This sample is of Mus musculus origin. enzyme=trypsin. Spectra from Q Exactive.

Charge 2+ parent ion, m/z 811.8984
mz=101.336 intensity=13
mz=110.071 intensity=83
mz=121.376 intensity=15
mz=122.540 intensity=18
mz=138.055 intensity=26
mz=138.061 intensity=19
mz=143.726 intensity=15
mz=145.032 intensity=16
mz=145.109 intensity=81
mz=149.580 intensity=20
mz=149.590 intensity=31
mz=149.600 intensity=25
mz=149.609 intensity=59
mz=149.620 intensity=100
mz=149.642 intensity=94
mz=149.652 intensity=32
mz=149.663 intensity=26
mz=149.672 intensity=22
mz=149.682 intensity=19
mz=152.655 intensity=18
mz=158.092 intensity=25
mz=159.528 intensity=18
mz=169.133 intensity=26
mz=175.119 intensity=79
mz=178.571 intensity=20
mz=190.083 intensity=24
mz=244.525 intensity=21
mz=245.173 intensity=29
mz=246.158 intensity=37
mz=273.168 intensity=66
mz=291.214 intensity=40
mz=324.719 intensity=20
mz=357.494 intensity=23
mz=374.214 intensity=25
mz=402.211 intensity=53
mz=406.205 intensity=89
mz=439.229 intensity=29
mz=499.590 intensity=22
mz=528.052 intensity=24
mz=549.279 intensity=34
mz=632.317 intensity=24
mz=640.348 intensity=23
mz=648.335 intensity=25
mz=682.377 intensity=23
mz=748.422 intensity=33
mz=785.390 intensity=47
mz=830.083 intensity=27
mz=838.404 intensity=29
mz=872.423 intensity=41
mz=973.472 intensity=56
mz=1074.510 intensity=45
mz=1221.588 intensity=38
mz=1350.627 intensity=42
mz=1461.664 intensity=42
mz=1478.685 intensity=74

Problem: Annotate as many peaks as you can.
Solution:
175.12 → y1
406.21 → y4
648.34 → y6
785.39 → y7
872.42 → y8
973.47 → y9
1074.51 → y10
1221.59 → y11
1350.63 → y12
273.17 → b1
402.21 → b2
549.28 → b3
838.40 → b6
158.09 → y1-NH3
632.32 → b4-H2O
245.17 → a1
374.21 → a2
439.23 → internal-TSHL
110.07 → immonium H
145.11 → whole tag

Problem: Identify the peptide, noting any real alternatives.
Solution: [+144.1021]-QEFTTSHLESGSR
Confidence: firm
Other contenders: none

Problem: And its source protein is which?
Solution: ADP-dependent glucokinase (Adpgk, Q8VDL4), residues 431 to 443.

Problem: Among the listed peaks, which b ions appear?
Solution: b1, b2, b3 and b6.

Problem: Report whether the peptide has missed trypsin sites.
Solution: No site was missed.